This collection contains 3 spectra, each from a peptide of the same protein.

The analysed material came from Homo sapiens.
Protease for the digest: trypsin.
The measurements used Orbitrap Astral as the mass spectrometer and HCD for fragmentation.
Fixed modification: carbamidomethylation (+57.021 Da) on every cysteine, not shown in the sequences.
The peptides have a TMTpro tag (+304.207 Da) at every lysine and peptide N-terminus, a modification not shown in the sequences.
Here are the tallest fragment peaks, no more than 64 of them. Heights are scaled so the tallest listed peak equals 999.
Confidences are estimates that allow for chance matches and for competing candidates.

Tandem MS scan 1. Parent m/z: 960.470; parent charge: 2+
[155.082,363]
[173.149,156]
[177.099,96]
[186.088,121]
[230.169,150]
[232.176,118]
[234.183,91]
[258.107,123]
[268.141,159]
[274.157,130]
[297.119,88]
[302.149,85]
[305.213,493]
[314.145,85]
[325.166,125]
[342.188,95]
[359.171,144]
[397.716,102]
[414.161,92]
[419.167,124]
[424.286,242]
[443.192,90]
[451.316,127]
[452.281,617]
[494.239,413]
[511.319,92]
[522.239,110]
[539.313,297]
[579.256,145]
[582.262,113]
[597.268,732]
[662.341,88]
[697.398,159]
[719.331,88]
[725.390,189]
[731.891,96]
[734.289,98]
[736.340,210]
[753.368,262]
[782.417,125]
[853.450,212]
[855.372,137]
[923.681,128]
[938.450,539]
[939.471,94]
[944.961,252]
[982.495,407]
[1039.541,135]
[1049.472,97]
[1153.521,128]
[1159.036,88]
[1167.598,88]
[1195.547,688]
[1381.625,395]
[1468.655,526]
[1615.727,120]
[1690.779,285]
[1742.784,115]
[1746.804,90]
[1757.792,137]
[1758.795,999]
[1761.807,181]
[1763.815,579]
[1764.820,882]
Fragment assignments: y4 at 443.192, y6 at 597.268, y7 at 753.368, y9 at 938.450, y12 at 1195.547, y13 at 1381.625, y14 at 1468.655, b1 at 452.281, b2 at 539.313, b3 at 725.390, b4 at 782.417, b5 at 853.450, b6 at 982.495, b9(2+) at 662.341, y7-NH3 at 736.340, y10-H2O at 1049.472, a1 at 424.286, a2 at 511.319, a3 at 697.398, PG internal at 155.082, GQ internal at 186.088, GAE internal at 258.107, PGF internal at 302.149, GQR internal at 342.188, PGFG internal at 359.171, intact tag at 305.213
Best hit: FSWGAEGQRPGFGYG
Probability: 0.99

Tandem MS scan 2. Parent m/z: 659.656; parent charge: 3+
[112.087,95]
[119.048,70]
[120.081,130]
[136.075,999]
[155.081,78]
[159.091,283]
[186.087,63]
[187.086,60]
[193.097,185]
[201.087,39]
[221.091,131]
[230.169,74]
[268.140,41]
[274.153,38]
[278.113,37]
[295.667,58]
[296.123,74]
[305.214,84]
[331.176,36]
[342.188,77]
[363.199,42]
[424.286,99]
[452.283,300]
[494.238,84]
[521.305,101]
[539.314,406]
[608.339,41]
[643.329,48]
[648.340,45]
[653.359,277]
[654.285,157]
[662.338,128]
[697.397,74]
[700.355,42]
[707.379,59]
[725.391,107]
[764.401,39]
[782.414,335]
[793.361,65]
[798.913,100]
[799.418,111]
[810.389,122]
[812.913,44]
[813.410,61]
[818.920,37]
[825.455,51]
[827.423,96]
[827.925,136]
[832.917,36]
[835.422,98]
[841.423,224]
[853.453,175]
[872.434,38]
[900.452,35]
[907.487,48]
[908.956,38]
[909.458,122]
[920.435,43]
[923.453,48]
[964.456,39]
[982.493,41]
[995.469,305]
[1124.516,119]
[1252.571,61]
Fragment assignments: y3 at 296.123, y7 at 654.285, y8 at 810.389, y10 at 995.469, y11 at 1124.516, y13 at 1252.571, b1 at 452.283, b2 at 539.314, b3 at 725.391, b4 at 782.414, b5 at 853.453, b6 at 982.493, b9(2+) at 662.338, b12(2+) at 812.913, b13(2+) at 841.423, y3-H2O at 278.113, y8-NH3 at 793.361, b2-H2O at 521.305, b3-H2O at 707.379, b4-H2O at 764.401, b13-NH3(2+) at 832.917, a1 at 424.286, a3 at 697.397, a5 at 825.455, PG internal at 155.081, GQ internal at 186.087, GY-CO internal at 193.097, AE internal at 201.087, GY internal at 221.091, GQR internal at 342.188, Imm-R-NH3 at 112.087, Imm-F at 120.081, Imm-Y at 136.075, Imm-W at 159.091, intact tag at 305.214, b12(2+) M+1 at 813.410
Best hit: FSWGAEGQRPGFGYGG
Probability: 0.99

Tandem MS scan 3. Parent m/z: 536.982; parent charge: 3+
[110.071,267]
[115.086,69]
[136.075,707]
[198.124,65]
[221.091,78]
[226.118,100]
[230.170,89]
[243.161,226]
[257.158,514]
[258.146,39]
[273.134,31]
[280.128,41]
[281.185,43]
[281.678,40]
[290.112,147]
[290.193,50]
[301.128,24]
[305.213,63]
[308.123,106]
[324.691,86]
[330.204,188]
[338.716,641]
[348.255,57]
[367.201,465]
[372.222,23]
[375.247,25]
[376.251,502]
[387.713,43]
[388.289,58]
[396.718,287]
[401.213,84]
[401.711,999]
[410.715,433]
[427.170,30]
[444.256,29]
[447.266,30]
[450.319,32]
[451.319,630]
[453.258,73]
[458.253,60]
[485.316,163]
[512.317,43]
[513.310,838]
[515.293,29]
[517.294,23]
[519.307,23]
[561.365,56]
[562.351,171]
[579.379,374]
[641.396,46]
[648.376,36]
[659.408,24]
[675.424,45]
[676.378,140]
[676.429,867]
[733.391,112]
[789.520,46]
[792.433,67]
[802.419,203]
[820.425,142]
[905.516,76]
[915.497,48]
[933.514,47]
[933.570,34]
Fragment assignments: y1 at 451.319, y2 at 579.379, y2(2+) at 290.193, y3 at 676.429, y3(2+) at 338.716, y4 at 789.520, y6 at 933.570, b1 at 376.251, b2 at 513.310, b2(2+) at 257.158, b3 at 676.378, b4 at 733.391, b4(2+) at 367.201, b5 at 820.425, b5(2+) at 410.715, b6 at 933.514, y2-H2O at 561.365, y2-NH3 at 562.351, y2-NH3(2+) at 281.678, y3-NH3 at 659.408, y3-NH3(2+) at 330.204, b5-H2O at 802.419, b5-H2O(2+) at 401.711, b6-H2O at 915.497, b6-H2O(2+) at 458.253, a1 at 348.255, a2 at 485.316, a3 at 648.376, a5 at 792.433, a6 at 905.516, PQ-CO internal at 198.124, YG internal at 221.091, PQ internal at 226.118, GSL internal at 258.146, HY-CO internal at 273.134, YGS-H2O internal at 290.112, HY internal at 301.128, YGS internal at 308.123, Imm-H at 110.071, Imm-Y at 136.075, intact tag at 305.213
Best hit: AHYGSLPQK
Probability: 0.99

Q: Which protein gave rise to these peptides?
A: Myelin basic protein (MBP, P02686).

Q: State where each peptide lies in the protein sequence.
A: AHYGSLPQK (201-209), FSWGAEGQRPGFGYG (248-262), FSWGAEGQRPGFGYGG (248-263).

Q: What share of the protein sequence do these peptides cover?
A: 8% (25 of 304 residues).